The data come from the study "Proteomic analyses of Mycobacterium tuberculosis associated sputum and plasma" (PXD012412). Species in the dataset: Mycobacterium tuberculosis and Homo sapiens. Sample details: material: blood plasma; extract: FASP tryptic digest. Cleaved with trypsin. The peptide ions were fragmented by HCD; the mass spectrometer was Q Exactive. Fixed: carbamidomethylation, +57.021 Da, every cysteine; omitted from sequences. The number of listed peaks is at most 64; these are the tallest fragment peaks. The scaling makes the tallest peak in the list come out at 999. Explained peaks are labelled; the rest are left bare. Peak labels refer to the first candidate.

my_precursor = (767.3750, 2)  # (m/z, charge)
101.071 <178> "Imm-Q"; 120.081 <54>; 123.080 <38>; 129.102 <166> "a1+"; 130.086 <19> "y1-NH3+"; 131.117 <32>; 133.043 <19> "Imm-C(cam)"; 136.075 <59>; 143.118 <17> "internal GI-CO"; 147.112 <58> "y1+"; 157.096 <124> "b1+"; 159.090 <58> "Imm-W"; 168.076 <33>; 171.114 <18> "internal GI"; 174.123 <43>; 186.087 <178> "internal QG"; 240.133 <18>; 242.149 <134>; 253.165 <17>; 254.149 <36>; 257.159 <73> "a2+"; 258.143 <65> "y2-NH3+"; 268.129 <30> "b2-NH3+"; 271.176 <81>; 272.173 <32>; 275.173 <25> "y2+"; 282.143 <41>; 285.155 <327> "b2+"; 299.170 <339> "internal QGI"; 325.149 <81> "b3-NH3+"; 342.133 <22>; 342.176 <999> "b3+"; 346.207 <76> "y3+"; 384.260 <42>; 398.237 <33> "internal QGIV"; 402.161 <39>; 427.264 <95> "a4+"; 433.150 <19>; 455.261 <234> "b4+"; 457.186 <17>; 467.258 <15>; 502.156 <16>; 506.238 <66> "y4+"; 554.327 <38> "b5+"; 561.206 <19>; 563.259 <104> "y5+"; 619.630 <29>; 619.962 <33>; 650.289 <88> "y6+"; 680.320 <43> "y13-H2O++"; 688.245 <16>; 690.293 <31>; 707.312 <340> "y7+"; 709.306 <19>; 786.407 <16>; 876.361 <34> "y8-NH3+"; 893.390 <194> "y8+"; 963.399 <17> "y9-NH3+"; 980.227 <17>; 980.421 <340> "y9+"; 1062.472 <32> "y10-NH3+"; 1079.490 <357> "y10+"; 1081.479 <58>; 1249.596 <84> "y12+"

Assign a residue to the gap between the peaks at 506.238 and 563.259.
The gap equals 57.021 and corresponds to glycine (G), which has a residue mass of 57.021.

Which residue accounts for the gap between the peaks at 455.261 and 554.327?
The gap equals 99.066 and corresponds to valine (V), which has a residue mass of 99.068.

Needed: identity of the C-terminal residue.
Lysine, K.

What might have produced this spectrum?
[Carbamyl]-LQGIVSWGSGCAQK 90%